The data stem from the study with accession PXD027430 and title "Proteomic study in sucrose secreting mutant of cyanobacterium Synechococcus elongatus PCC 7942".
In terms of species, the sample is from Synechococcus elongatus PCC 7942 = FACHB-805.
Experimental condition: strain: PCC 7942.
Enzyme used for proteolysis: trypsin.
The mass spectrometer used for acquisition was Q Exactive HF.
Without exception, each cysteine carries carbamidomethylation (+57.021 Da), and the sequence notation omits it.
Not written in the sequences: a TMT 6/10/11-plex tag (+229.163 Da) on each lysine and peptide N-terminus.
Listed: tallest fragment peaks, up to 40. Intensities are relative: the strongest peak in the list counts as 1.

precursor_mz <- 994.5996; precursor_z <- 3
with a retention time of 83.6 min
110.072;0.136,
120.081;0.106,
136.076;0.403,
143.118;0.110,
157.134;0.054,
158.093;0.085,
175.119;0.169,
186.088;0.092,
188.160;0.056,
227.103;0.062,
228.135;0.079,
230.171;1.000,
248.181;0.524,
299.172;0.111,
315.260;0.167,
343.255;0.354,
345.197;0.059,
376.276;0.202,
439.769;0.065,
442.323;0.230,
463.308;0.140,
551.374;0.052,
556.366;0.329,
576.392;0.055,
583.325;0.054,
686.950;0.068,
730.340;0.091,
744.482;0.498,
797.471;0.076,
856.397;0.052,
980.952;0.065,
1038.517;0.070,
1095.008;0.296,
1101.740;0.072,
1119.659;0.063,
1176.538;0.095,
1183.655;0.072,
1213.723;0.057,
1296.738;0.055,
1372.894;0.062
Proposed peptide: LVNPGSVESALLAEGTLKPAISK (confidence 0.99)
Calculated monoisotopic mass: 2980.7781 Da
Precursor error: -0.4 ppm
Matched intensity: 56%
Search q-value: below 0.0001
Observed mass: 2980.777 Da
Marked peaks:
230.17	tag ion
315.26	a1
343.26	b1
376.28	y1
442.32	b2
463.31	y2
551.37	y6 2+
556.37	b3
576.39	y3
686.95	y9 2+
744.48	y5
797.47	b6
1101.74	y6
1119.66	b18 2+
1183.66	b10
1213.72	y20 2+
1296.74	b11
1372.89	y9